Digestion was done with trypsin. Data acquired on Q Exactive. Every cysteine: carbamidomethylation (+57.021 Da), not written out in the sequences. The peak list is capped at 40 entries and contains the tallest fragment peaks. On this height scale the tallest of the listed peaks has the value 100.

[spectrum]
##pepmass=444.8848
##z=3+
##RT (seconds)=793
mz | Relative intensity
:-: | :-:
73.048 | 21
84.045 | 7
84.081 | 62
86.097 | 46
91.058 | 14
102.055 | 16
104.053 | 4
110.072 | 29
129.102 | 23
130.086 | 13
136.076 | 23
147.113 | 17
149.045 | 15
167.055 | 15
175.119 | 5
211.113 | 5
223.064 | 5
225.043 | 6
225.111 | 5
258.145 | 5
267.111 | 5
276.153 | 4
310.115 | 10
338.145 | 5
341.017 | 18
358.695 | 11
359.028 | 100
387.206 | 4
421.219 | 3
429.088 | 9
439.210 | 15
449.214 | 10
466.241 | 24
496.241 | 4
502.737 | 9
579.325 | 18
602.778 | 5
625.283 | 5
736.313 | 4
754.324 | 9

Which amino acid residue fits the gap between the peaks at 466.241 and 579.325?
The separation is 113.084, consistent with leucine or isoleucine (L/I) at residue mass 113.084.

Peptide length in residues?
The peptide has 11 residues.

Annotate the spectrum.
mz,ion
147.113,y1
276.153,y2
496.241,y4
625.283,y5
754.324,y6
502.737,y8^2+
602.778,y10^2+
466.241,b4
579.325,b5
129.102,y1-H2O
130.086,y1-NH3
258.145,y2-H2O
736.313,y6-H2O
449.214,b4-NH3
225.111,b4-NH3^2+
267.111,int(EH)
338.145,int(AEH)
84.045,immonium E-H2O
84.081,immonium K-NH3
86.097,immonium L/I
102.055,immonium E
110.072,immonium H
136.076,immonium Y

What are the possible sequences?
KAEHIEEGYEK
Certainty: firm

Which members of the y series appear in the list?
y1, y2, y4, y5, y6, y8 and y10.

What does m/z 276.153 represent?
That peak, m/z 276.153, is y2: the last 2 residues (EK), charge 1+.